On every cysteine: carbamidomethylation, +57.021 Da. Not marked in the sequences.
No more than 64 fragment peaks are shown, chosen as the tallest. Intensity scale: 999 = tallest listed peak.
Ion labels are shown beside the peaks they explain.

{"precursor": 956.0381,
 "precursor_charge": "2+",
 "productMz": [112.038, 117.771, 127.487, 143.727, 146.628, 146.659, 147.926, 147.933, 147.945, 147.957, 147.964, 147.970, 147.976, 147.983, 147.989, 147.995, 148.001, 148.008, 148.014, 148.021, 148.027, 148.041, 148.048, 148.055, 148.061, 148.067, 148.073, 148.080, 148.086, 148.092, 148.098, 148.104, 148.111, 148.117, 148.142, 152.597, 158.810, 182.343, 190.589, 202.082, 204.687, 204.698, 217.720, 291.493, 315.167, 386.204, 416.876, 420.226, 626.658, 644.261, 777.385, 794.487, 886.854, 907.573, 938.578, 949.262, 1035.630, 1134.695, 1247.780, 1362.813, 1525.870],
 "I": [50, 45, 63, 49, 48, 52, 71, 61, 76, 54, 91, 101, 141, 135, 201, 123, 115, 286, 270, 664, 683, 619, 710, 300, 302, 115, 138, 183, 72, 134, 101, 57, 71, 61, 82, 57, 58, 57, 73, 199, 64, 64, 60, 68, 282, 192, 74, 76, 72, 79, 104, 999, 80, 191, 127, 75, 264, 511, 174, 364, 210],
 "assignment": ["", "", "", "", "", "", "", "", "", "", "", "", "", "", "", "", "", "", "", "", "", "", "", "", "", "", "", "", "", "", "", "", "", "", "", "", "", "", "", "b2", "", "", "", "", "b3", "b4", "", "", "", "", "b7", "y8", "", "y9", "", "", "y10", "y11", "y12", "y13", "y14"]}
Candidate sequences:
- SNLAYDIVQLPTGLTGIK(+8): secure
Modified residues: a heavy SILAC label on K18 | Theoretical neutral mass: 1910.0604 Da | Bonds covered: 9 of 17 | Protein match: Heat shock 70 kDa protein 4 (HSPA4, P34932) | Residues: 85-102 | Species: Homo sapiens | Order not shown by the fragments: S1-N2, P11-K18

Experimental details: This one is from Homo sapiens. Sample conditions: strain: Jurkat T cells with heavy-labelled Raji B cells; material: PD-1-OST affinity-purified complexes from cell lysate; extract: Strep-Tactin affinity purification. Digestion enzyme: trypsin. Run on Orbitrap Fusion Lumos. The peak lists were processed by MaxQuant, which moves fragments of known charge to their 1+ m/z.